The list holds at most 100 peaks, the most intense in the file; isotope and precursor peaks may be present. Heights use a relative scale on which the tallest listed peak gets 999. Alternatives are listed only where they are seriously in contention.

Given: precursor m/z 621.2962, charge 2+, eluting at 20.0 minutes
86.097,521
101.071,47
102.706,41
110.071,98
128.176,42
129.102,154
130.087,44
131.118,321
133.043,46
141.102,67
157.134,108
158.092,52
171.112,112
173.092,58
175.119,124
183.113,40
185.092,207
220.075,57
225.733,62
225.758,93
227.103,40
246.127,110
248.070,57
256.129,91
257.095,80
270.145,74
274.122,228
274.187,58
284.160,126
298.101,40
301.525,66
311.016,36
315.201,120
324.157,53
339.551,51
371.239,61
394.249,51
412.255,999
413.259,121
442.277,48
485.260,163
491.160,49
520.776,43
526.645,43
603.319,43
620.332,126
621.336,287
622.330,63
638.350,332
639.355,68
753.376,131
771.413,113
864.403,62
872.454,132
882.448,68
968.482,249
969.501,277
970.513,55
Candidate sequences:
#1 IC(+57.02)SQDPEPPAK [very high, 99%]
Mods: carbamidomethylation on C2; Chemical formula: C52H84N14O19S; Mass error: +1.7 ppm; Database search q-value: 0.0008; Neutral mass: 1240.578 Da
Interpreted peaks: y3 (315.201), y4 (412.255), y6 (638.350), y7 (753.376), b2 (274.122), y1-H2O (129.102), y1-NH3 (130.087), y8-NH3 (864.403), a2 (246.127), C(+57.02)S-CO internal (220.075), PE internal (227.103), C(+57.02)S internal (248.070), PEP internal (324.157), imm L/I (86.097), imm Q (101.071), imm C(cam) (133.043), y4 M+1 (413.259), y6 M+1 (639.355)
Probable co-eluting peptide: TTAPTGGNTAPVR/2 at m/z 621.83, with y1 (175.119), y2 (274.187), y3 (371.239), y4 (442.277), y8 (771.413), y9 (872.454)

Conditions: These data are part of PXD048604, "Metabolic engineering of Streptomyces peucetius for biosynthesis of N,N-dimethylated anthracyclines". The specimen is from Streptomyces peucetius subsp. caesius. Cleaved with trypsin. Tandem mass spectra were obtained on Q Exactive HF by means of HCD fragmentation.